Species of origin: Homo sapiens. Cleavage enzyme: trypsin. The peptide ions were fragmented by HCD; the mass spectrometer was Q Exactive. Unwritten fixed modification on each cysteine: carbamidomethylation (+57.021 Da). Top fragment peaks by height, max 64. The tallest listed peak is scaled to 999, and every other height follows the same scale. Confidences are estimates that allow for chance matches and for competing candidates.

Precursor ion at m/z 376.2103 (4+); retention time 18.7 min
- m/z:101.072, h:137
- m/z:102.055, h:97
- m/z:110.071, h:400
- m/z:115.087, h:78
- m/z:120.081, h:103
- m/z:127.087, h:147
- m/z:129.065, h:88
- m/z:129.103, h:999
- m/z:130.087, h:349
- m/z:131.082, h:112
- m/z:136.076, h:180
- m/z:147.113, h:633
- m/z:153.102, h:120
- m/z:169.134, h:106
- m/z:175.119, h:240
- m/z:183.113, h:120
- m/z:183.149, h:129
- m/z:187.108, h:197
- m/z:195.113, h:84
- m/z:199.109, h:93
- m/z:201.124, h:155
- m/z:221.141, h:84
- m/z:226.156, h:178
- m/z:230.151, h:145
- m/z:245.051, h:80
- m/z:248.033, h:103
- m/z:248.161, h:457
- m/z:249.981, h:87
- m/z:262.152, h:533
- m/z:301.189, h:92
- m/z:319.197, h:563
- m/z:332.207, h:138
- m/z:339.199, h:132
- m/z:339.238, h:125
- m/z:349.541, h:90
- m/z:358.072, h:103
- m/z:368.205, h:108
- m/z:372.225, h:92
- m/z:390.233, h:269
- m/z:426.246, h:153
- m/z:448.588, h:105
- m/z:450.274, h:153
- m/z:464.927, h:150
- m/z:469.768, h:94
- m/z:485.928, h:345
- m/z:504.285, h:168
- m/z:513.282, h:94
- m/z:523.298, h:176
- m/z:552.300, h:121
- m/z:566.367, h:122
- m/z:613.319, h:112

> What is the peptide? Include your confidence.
{"KPLQVKDESSAATK": "99%"}

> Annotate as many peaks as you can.
101.072 = Imm-Q | 102.055 = Imm-E | 129.103 = y1-H2O | 130.087 = y1-NH3 | 147.113 = y1 | 187.108 = y4-NH3++ | 226.156 = b2 | 230.151 = y2-H2O | 248.161 = y2 | 301.189 = y3-H2O | 319.197 = y3 | 339.238 = b3 | 372.225 = y4-H2O | 390.233 = y4 | 450.274 = b4-NH3 | 469.768 = b8++ | 504.285 = b9-H2O++ | 513.282 = b9++ | 566.367 = b5

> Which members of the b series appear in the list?
b2, b3, b5, b8 and b9.

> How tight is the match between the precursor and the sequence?
The expected m/z is 376.2110, making the error -1.8 ppm.

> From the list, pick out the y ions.
y1, y2, y3 and y4.

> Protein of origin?
Cytoskeleton-associated protein 2 (CKAP2, Q8WWK9), residues 193 to 206.